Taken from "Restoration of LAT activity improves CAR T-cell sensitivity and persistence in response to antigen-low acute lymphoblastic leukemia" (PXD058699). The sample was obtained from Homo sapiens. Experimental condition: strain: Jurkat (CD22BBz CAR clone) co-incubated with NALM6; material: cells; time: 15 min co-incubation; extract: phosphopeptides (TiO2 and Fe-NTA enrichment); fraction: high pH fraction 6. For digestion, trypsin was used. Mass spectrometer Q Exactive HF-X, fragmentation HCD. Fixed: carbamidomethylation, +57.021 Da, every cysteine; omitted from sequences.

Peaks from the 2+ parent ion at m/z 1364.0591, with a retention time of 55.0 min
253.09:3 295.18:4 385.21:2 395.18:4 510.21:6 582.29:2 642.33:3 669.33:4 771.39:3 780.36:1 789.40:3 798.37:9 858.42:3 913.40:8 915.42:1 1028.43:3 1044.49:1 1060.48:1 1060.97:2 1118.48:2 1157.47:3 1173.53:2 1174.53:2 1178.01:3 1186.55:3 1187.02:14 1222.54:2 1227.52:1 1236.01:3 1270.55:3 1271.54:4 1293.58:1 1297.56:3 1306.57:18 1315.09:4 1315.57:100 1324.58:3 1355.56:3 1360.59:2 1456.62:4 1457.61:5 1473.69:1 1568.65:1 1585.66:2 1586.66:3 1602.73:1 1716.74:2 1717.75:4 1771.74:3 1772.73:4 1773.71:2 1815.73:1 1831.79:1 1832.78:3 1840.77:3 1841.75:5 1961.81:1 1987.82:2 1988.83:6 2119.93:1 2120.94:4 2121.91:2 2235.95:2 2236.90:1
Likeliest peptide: WAHDK[Label:2H(4)]FS[Phospho]GEEGEIEDDESGTENR[Label:13C(6)] [0.99]
Mods: a SILAC label on K5, phosphorylation on S7 and a heavy SILAC label on R23 | Error: +0.8 ppm | Bonds covered: 15 of 22 | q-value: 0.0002 | Organism: Homo sapiens
Peak labels: 295.18 (y(2)), 582.29 (y(5)), 669.33 (y(6)), 798.37 (y(7)), 913.40 (y(8)), 1028.43 (y(9)), 1157.47 (y(10)), 1270.55 (y(11)), 1456.62 (y(13)), 1585.66 (y(14)), 1771.74 (y(16)), 395.18 (b(3)), 510.21 (b(4)), 642.33 (b(5)), 789.40 (b(6)), 780.36 (y(7)-18), 1987.82 (y(18)-98), 2119.93 (y(19)-98), 1060.48 (y(19)-98^2+), 771.39 (b(6)-18), 858.42 (b(7)-98), 1044.49 (b(9)-98), 1173.53 (b(10)-98), 1716.74 (b(15)-98), 385.21 (internal HDK[Label:2H(4)]), 1060.97 (y(19)-98^2+ isotope), 1174.53 (b(10)-98 isotope), 1586.66 (y(14) isotope)